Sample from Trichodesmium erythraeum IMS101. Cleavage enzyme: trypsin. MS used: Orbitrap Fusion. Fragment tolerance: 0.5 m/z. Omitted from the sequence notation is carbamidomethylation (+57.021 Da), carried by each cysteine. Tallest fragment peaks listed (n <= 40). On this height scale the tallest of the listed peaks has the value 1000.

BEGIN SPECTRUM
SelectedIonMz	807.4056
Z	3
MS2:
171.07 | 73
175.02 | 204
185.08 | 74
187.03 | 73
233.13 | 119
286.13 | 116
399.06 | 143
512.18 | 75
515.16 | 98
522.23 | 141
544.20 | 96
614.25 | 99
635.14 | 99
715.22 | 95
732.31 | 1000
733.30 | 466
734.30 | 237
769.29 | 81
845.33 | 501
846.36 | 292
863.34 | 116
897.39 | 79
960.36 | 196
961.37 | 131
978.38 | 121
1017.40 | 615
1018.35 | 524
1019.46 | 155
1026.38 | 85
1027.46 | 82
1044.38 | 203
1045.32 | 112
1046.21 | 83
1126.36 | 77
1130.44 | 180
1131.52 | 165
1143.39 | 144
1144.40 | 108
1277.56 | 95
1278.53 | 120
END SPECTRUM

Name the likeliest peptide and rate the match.
ETGEIKEQEVFIGDLPLMTDR
Confidence: 99%

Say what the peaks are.
y1 (175.02), y3-H2O++ (187.03), b4-H2O (399.06), b5-H2O (512.18), y4 (522.23), y5 (635.14), y6-NH3 (715.22), y6 (732.31), y6 13C (733.30), b7-H2O (769.29), y7 (845.33), y7 13C (846.36), b8-H2O (897.39), y8 (960.36), y8 13C (961.37), y9 (1017.40), b9-H2O (1026.38), b9 (1044.38), b9 13C (1045.32), b10-NH3 (1126.36), y10 (1130.44), b10 (1143.39), b10 13C (1144.40), y11 (1277.56)

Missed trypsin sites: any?
Missed after K6; count 1.